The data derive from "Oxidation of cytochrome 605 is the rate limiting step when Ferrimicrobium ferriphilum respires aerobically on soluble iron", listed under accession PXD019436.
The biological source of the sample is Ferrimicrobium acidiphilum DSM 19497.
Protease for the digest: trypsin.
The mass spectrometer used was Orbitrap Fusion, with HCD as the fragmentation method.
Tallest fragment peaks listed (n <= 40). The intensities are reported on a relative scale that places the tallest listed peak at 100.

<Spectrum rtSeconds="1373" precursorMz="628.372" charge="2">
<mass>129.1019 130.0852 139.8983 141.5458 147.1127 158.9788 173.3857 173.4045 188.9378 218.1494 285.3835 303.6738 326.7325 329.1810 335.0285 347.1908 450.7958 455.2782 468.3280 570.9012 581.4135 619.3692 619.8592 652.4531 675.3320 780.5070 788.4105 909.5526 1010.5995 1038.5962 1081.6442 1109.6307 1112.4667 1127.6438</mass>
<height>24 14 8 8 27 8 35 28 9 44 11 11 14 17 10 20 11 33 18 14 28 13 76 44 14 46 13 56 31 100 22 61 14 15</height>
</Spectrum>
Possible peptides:
1) RVLVLAQEEAK [almost certain]
Monoisotopic mass: 1254.7296 Da
Share of listed intensity explained: 77%
Cleavages seen: 7 of 10
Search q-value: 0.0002
From protein: ATP-dependent Clp protease ATP-binding subunit ClpC1 (clpC1, A0A0D8FUM5)
Residues: 24-34
Observed mass: 1254.729 Da
Assigned peaks: 147.1127: y1; 218.1494: y2; 347.1908: y3; 675.3320: y6; 788.4105: y7; 468.3280: b4; 581.4135: b5; 652.4531: b6; 326.7325: b6^2+; 780.5070: b7; 909.5526: b8; 455.2782: b8^2+; 1038.5962: b9; 1109.6307: b10; 129.1019: y1-18; 130.0852: y1-17; 329.1810: y3-18; 1010.5995: a9; 619.3692: precursor-18^2+; 619.8592: precursor-17^2+